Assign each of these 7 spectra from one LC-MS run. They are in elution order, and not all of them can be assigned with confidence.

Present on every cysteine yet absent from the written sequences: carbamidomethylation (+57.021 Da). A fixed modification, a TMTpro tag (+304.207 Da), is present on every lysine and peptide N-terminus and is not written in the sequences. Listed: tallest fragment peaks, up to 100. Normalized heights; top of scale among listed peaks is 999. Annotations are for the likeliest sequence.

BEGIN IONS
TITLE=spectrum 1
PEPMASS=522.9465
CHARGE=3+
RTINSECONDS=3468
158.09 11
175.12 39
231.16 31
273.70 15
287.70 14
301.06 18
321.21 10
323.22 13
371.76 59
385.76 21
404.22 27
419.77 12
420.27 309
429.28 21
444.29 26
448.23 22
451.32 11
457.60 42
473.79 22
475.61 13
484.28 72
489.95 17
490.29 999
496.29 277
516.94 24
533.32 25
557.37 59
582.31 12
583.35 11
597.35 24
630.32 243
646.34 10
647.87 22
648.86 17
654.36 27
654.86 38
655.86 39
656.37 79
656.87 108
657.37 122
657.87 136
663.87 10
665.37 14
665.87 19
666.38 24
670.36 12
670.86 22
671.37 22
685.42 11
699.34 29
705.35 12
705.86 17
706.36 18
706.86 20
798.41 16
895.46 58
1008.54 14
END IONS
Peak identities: 175.12 [y1] | 404.22 [y3] | 630.32 [y5] | 231.16 [b1(2+)] | 287.70 [b2(2+)] | 385.76 [b4(2+)] | 582.31 [b7(2+)] | 646.34 [b8(2+)] | 158.09 [y1-17] | 699.34 [y6-98] | 798.41 [y7-98] | 895.46 [y8-98] | 448.23 [y8-98(2+)] | 1008.54 [y9-98] | 557.37 [b2-17] | 420.27 [b5-98(2+)] | 533.32 [b7-98(2+)] | 597.35 [b8-98(2+)] | 647.87 [b9-98(2+)] | 490.29 [precursor-98(3+)] | 516.94 [precursor-18(3+)]
Assignment: RIPVS[Phospho]PEQTR (99%)

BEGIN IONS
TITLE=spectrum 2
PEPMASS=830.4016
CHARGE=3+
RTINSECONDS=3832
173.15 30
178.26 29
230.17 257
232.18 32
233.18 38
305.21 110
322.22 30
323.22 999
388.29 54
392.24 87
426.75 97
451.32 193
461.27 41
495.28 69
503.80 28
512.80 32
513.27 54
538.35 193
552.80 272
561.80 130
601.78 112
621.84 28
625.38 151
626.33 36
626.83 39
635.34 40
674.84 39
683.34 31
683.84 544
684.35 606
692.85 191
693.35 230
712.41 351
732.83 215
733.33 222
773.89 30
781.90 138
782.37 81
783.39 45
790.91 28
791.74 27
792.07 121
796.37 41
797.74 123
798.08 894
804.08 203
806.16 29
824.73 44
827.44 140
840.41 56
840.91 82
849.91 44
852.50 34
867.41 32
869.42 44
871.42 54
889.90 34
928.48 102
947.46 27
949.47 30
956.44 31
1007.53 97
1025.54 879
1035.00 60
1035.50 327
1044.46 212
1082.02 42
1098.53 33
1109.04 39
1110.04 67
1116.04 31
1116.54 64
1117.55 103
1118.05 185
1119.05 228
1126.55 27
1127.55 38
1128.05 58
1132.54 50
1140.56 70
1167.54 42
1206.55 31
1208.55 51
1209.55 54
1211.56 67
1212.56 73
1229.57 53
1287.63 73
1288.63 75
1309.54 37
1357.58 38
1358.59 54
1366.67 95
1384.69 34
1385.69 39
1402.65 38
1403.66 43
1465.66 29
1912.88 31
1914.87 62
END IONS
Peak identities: nothing assigned
Assignment: no confident match

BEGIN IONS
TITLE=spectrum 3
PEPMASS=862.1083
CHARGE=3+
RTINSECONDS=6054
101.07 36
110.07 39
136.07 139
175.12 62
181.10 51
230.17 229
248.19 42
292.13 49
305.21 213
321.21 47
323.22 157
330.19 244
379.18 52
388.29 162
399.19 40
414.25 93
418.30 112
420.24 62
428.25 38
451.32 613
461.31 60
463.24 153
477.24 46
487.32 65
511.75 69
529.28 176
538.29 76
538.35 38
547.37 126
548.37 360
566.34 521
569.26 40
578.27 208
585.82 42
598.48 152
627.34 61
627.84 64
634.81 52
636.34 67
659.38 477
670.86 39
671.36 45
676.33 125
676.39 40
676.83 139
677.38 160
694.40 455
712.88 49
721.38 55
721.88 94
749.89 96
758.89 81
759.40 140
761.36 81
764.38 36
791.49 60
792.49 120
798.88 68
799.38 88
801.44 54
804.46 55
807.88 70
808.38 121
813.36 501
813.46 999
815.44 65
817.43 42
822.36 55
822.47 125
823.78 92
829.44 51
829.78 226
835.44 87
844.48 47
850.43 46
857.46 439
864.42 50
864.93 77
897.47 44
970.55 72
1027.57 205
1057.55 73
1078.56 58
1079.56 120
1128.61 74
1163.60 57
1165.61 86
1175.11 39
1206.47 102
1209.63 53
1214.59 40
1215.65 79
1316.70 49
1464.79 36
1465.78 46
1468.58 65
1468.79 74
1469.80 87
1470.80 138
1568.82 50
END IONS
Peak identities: 451.32 [y1] | 566.34 [y2] | 694.40 [y3] | 857.46 [y4] | 970.55 [y5] | 1027.57 [y6] | 1128.61 [y7] | 1215.65 [y8] | 1316.70 [y9] | 461.31 [b1] | 379.18 [b3(2+)] | 477.24 [b5(2+)] | 578.27 [b7(2+)] | 634.81 [b8(2+)] | 807.88 [b12(2+)] | 864.42 [b13(2+)] | 676.39 [y3-18] | 677.38 [y3-17] | 659.38 [b3-98] | 330.19 [b3-98(2+)] | 428.25 [b5-98(2+)] | 511.75 [b6-18(2+)] | 1057.55 [b7-98] | 529.28 [b7-98(2+)] | 569.26 [b7-18(2+)] | 585.82 [b8-98(2+)] | 636.34 [b9-98(2+)] | 676.33 [b9-18(2+)] | 758.89 [b12-98(2+)] | 798.88 [b12-18(2+)] | 815.44 [b13-98(2+)] | 829.44 [precursor-98(3+)] | 292.13 [internal-YQ] | 399.19 [internal-PVSD] | 101.07 [Q immonium] | 136.07 [Y immonium] | 305.21 [tag ion] | 676.83 [b9-18(2+) 13C] | 759.40 [b12-98(2+) 13C] | 799.38 [b12-18(2+) 13C] | 808.38 [b12(2+) 13C] | 864.93 [b13(2+) 13C]
Assignment: RES[Phospho]PVSDLTSTGLYQDK (99%)

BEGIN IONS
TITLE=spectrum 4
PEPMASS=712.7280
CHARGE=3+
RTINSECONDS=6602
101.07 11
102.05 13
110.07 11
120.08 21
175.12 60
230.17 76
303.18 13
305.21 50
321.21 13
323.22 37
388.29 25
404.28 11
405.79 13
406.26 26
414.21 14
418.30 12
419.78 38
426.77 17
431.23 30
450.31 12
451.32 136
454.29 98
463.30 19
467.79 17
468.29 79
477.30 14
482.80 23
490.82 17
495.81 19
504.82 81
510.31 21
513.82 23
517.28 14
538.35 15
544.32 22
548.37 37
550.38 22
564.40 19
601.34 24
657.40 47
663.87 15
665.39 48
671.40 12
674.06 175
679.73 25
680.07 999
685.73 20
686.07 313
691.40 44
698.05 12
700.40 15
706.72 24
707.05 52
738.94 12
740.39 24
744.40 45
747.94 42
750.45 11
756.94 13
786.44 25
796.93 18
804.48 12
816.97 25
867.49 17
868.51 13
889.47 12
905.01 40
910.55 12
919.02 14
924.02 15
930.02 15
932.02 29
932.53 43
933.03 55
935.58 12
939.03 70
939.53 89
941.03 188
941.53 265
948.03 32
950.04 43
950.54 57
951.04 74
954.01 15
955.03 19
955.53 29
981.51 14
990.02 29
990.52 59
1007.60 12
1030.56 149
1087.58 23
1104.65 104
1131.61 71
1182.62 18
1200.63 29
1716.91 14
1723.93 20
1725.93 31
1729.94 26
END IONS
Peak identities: 175.12 [y1] | 303.18 [y2] | 431.23 [y3] | 544.32 [y4] | 657.40 [y5] | 786.44 [y6] | 1030.56 [y8] | 1131.61 [y9] | 406.26 [b1] | 419.78 [b2(2+)] | 740.39 [b7(2+)] | 796.93 [b8(2+)] | 414.21 [y3-17] | 1200.63 [y10-98] | 816.97 [y11-98(2+)] | 454.29 [b3-98(2+)] | 504.82 [b4-98(2+)] | 691.40 [b7-98(2+)] | 747.94 [b8-98(2+)] | 804.48 [b9-98(2+)] | 868.51 [b10-98(2+)] | 680.07 [precursor-98(3+)] | 706.72 [precursor-18(3+)] | 707.05 [precursor-17(3+)] | 101.07 [Q immonium] | 102.05 [E immonium] | 120.08 [F immonium] | 305.21 [tag ion]
Assignment: TKS[Phospho]TPFELIQQR (90%); alternatively TKST[Phospho]PFELIQQR (5%)

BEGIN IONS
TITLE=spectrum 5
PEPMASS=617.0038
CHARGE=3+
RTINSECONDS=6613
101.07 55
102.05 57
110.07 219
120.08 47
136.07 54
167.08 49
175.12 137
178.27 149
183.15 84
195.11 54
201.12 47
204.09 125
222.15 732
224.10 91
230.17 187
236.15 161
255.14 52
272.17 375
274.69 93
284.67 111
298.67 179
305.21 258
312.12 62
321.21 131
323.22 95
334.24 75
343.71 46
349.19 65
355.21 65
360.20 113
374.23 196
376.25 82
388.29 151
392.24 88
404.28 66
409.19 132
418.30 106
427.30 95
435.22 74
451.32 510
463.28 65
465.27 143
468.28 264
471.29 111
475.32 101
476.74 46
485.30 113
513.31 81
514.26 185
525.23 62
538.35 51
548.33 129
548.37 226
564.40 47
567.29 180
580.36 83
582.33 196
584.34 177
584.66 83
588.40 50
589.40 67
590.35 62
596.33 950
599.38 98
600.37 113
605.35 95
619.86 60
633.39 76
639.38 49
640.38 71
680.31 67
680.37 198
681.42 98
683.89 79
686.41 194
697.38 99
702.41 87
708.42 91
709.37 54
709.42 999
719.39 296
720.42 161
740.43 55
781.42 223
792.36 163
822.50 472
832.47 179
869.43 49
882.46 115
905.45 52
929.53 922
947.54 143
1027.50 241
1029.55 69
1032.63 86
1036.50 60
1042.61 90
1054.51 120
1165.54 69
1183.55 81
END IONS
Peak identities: 175.12 [y1] | 272.17 [y2] | 513.31 [y4] | 680.31 [y5] | 409.19 [y6(2+)] | 1027.50 [y8] | 514.26 [y8(2+)] | 468.28 [b1] | 596.33 [b2] | 709.42 [b3] | 822.50 [b4] | 1032.63 [b6] | 255.14 [y2-17] | 582.33 [y5-98] | 719.39 [y6-98] | 360.20 [y6-98(2+)] | 832.47 [y7-98] | 929.53 [y8-98] | 465.27 [y8-98(2+)] | 1042.61 [y9-98] | 619.86 [b8-98(2+)] | 683.89 [b9-98(2+)] | 740.43 [b10-98(2+)] | 681.42 [a3] | 584.34 [precursor-98(3+)] | 101.07 [Q immonium] | 110.07 [H immonium] | 136.07 [Y immonium] | 305.21 [tag ion]
Assignment: YQILPLHS[Phospho]QIPR (99%)

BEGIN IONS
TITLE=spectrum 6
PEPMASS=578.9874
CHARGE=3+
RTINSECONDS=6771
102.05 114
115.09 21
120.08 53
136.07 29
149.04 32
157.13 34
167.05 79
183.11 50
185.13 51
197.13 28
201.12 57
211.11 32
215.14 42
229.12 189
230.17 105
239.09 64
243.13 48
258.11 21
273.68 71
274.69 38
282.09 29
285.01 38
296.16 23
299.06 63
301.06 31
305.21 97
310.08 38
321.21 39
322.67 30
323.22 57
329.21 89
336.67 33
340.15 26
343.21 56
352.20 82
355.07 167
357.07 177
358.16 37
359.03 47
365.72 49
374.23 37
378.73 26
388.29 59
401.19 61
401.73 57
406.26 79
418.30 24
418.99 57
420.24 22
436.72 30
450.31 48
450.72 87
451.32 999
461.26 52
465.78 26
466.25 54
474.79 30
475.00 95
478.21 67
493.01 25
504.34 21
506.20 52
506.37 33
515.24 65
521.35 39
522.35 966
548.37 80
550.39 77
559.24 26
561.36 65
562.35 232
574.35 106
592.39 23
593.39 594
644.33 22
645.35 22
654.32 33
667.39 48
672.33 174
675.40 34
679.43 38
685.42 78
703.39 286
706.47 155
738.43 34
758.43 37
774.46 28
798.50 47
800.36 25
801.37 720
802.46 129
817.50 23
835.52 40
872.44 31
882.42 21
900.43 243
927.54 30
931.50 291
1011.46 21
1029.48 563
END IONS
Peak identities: 451.32 [y1] | 522.35 [y2] | 593.39 [y3] | 706.47 [y4] | 835.52 [y5] | 559.24 [b2] | 672.33 [b3] | 801.37 [b4] | 900.43 [b5] | 1029.48 [b6] | 504.34 [y2-18] | 817.50 [y5-18] | 461.26 [b2-98] | 574.35 [b3-98] | 654.32 [b3-18] | 703.39 [b4-98] | 802.46 [b5-98] | 882.42 [b5-18] | 931.50 [b6-98] | 1011.46 [b6-18] | 644.33 [a3] | 872.44 [a5] | 157.13 [internal-LA-28] | 183.11 [internal-SL-18] | 185.13 [internal-LA] | 201.12 [internal-SL] | 211.11 [internal-EV-18] | 215.14 [internal-LE-28] | 229.12 [internal-EV] | 243.13 [internal-LE] | 340.15 [internal-EVE-18] | 358.16 [internal-EVE] | 102.05 [E immonium] | 305.21 [tag ion]
Assignment: S[Phospho]SLEVELAAK (85%); alternatively SS[Phospho]LEVELAAK (10%)

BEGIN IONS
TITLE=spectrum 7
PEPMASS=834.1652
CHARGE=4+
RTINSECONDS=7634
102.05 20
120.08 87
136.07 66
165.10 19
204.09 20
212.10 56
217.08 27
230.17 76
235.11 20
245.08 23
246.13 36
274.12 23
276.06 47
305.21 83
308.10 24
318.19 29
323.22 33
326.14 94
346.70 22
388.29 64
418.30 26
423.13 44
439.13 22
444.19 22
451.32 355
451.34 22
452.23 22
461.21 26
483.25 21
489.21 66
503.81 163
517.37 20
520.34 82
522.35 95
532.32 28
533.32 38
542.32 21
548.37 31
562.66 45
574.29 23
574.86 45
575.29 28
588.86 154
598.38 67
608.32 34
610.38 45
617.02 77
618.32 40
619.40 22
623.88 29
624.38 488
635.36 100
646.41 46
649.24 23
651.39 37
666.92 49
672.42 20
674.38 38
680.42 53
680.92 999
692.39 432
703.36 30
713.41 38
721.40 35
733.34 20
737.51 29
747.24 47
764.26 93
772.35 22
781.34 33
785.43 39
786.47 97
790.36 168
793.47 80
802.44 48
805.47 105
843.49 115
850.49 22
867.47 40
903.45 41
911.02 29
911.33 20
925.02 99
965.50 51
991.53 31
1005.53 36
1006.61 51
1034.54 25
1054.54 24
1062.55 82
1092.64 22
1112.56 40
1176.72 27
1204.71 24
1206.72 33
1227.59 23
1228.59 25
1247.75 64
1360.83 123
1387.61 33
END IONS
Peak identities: 451.32 [y1] | 618.32 [y2] | 733.34 [y3] | 790.36 [y4] | 903.45 [y5] | 452.23 [y5(2+)] | 737.51 [b1] | 1006.61 [b4] | 503.81 [b4(2+)] | 532.32 [b5(2+)] | 1176.72 [b6] | 588.86 [b6(2+)] | 1247.75 [b7] | 624.38 [b7(2+)] | 1360.83 [b8] | 680.92 [b8(2+)] | 786.47 [b10(2+)] | 843.49 [b11(2+)] | 925.02 [b12(2+)] | 1062.55 [b14(2+)] | 520.34 [y2-98] | 635.36 [y3-98] | 318.19 [y3-98(2+)] | 692.39 [y4-98] | 772.35 [y4-18] | 346.70 [y4-98(2+)] | 805.47 [y5-98] | 965.50 [y6-98] | 483.25 [y6-98(2+)] | 1112.56 [y7-98] | 1227.59 [y8-98] | 212.10 [internal-PN] | 246.13 [internal-CL-28] | 274.12 [internal-CL] | 276.06 [internal-CD] | 308.10 [internal-FC] | 326.14 [internal-PNN] | 423.13 [internal-CDF] | 439.13 [internal-YCD] | 489.21 [internal-PNNY] | 649.24 [internal-PNNYC] | 764.26 [internal-PNNYCD] | 120.08 [F immonium] | 136.07 [Y immonium] | 305.21 [tag ion] | 1228.59 [y8-98 13C]
Assignment: KGPDGLALPNNYCDFCLGDS[Phospho]K (99%)

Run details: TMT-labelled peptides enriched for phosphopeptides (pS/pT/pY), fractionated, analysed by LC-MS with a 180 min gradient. Experimental condition: fraction: 6. Digestion: trypsin. Ions fragmented via HCD.